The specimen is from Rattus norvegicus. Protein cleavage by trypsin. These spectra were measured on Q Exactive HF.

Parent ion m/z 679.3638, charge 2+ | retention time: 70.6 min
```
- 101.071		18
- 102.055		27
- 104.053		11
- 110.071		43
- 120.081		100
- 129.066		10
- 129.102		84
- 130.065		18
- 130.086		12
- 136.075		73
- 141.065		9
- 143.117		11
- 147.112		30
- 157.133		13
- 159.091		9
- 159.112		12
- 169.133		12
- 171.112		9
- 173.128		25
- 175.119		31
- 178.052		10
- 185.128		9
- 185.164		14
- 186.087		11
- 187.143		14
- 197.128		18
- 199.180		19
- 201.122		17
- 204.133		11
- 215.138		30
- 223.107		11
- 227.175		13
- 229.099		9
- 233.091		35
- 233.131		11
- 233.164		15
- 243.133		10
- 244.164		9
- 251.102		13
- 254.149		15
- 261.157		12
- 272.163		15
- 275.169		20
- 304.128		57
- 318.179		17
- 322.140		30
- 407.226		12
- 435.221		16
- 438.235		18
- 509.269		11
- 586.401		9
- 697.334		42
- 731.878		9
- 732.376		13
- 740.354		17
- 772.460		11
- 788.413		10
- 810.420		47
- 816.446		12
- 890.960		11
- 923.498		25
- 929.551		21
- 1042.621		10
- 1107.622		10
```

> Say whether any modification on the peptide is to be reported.
No, none to report.

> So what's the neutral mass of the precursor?
It comes to 1356.713 Da, via (m/z − 1.00728) × 2.

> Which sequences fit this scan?
YSALILGMAYGAK, secure, 99%

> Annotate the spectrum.
147.112 [y1] | 275.169 [y3] | 438.235 [y4] | 509.269 [y5] | 697.334 [y7] | 810.420 [y8] | 923.498 [y9] | 1107.622 [y11] | 251.102 [b2] | 322.140 [b3] | 435.221 [b4] | 129.102 [y1-H2O] | 130.086 [y1-NH3] | 201.122 [y2-NH3] | 233.091 [b2-H2O] | 304.128 [b3-H2O] | 223.107 [a2] | 407.226 [a4] | 104.053 [M immonium] | 136.075 [Y immonium]

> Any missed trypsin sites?
None were missed.

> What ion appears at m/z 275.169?
That peak, m/z 275.169, is y3: the last 3 residues (GAK), charge 1+.